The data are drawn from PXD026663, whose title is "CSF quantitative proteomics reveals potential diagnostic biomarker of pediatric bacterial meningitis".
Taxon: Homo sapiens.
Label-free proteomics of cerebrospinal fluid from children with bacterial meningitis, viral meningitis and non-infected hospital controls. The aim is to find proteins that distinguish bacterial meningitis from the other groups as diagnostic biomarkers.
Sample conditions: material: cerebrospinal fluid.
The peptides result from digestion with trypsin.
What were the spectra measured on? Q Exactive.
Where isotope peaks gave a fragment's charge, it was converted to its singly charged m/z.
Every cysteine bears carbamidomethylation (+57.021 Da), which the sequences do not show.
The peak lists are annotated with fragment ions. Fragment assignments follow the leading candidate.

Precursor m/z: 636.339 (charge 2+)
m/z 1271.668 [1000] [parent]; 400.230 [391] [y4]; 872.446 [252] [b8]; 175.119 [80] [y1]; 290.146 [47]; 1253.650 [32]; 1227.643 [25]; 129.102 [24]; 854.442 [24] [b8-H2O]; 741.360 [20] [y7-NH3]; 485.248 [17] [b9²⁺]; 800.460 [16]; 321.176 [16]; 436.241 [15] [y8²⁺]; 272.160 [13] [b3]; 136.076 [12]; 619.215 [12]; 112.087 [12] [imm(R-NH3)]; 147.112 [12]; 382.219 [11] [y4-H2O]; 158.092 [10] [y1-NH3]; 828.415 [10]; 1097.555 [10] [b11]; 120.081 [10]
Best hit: TGLELSRDPAGR (prob. 90%)
Formula: C52H90N18O19 | Calculated mass: 1270.6630 Da | Cleavages seen: 5 of 11 | Precursor neutral mass: 1270.663 Da | Order not shown by the fragments: T1-L3, L5-D8, A10-G11